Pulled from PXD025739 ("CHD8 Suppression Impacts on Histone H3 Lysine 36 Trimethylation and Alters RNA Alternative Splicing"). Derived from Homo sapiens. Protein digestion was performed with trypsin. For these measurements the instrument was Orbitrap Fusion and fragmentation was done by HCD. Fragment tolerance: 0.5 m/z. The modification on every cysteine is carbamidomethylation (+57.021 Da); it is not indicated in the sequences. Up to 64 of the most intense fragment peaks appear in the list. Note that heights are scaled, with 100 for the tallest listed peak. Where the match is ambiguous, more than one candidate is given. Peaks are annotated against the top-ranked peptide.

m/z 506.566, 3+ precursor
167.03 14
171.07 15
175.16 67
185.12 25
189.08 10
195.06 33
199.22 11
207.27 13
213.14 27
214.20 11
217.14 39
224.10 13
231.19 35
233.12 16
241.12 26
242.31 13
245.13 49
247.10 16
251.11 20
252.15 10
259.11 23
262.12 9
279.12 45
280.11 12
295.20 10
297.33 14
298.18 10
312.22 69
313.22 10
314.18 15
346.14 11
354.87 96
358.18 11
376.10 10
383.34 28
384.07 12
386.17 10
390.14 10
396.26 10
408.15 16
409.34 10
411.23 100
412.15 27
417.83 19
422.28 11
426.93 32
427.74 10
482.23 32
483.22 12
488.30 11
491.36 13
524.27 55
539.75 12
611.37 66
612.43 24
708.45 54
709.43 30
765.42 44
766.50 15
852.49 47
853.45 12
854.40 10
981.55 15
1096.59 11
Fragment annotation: y(1) +R at 175.16, y(2) +H at 312.22, y(3) +V at 411.23, y(4) +I at 524.27, y(5) +S at 611.37, y(6) +P at 708.45, y(6)^2+ at 354.87, y(7) +G at 765.42, y(7)^2+ at 383.34, y(8) +S at 852.49, y(8)^2+ at 426.93, y(9) +E at 981.55, y(9)^2+ at 491.36, y(10) +D at 1096.59, b(2) +Q[Deamidated]E at 259.11, b(3) +Y at 422.28, y(2)-NH3 at 295.20, b(2)-H2O at 241.12, a(2) at 231.19, y(3) 13C at 412.15, y(5) 13C at 612.43, y(6) 13C at 709.43, y(7) 13C at 766.50, y(8) 13C at 853.45
Call: Q[Deamidated]EYDESGPSIVHR
Certainty: highly likely, 90%
Modifications: deamidation on Q1
Explained intensity: 58%
Bonds covered: 11 of 12